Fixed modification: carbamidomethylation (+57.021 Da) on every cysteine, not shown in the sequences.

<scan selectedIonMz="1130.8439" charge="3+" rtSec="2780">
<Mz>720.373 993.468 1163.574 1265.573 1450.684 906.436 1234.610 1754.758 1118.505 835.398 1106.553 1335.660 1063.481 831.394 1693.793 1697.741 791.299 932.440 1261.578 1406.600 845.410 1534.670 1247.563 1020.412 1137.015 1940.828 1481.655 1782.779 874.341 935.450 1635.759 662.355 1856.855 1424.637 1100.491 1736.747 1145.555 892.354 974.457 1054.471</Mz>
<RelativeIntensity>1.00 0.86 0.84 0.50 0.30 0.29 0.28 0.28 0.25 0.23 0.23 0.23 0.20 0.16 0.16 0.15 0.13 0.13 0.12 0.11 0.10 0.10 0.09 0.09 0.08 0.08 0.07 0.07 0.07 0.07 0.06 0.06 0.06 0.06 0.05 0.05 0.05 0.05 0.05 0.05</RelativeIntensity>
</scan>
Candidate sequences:
#1 SGEPPSYLTGEFPGDYGWDTAGLSADPETFAR - 0.99
Mods: none
Theoretical neutral mass: 3389.5000 Da
Precursor error: +2.9 ppm
Explained intensity: 86%
Backbone bonds with an ion: 16 of 31
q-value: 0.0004
Order taken from the database: S1-L8, G10-E11, P13-D15, P27-R32
Ion assignments: {"y6": 720.373, "y7 +D": 835.398, "y8 +A": 906.436, "y9 +S": 993.468, "y10 +L": 1106.553, "y11 +G": 1163.574, "y12 +A": 1234.610, "y13 +T": 1335.660, "y14 +D": 1450.684, "y16 +GW": 1693.793, "y17 +Y": 1856.855, "y20++ +PGD": 1063.481, "y21++ +F": 1137.015, "b8": 831.394, "b9 +T": 932.440, "b11 +GE": 1118.505, "b12 +F": 1265.573, "b15 +PGD": 1534.670, "b16 +Y": 1697.741, "b17 +G": 1754.758, "b18 +W": 1940.828, "y11-H2O": 1145.555, "y20-H2O++": 1054.471, "b11-H2O": 1100.491, "b12-H2O": 1247.563, "b17-H2O": 1736.747}

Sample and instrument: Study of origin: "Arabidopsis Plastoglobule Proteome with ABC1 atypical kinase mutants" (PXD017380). This one is from Arabidopsis thaliana. Recorded for this sample: strain: Col-0; time: 2.5 weeks growth; medium: soil, 16 hour photoperiod. The proteins underwent trypsin digestion. The instrument in this experiment was Q Exactive.